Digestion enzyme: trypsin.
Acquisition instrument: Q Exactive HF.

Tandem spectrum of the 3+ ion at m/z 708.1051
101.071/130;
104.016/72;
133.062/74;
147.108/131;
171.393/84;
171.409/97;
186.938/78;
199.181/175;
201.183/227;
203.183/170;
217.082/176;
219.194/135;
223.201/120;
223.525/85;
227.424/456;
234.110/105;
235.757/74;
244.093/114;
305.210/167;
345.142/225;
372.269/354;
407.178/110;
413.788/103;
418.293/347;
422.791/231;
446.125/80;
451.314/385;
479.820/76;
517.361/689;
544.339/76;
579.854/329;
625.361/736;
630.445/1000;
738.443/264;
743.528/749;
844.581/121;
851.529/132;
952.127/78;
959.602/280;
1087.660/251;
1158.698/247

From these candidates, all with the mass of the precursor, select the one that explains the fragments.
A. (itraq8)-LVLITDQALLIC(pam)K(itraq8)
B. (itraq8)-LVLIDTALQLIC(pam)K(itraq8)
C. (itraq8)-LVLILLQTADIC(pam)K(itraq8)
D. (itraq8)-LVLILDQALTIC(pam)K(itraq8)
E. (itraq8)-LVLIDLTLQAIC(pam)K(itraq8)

A
The matched b and y ions number 12 for A, 9 for B, 7 for C, 7 for D and 7 for E.

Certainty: 90%
Ion assignments: imm(Q) = 101.071, int. TD = 217.082, int. DQ = 244.093, intact tag = 305.210, b(1) = 418.293, y(1) = 451.314, b(2) = 517.361, y(2) = 625.361, b(3) = 630.445, y(3) = 738.443, b(4) = 743.528, b(5) = 844.581, y(4) = 851.529, b(6) = 959.602, b(7) = 1087.660, b(8) = 1158.698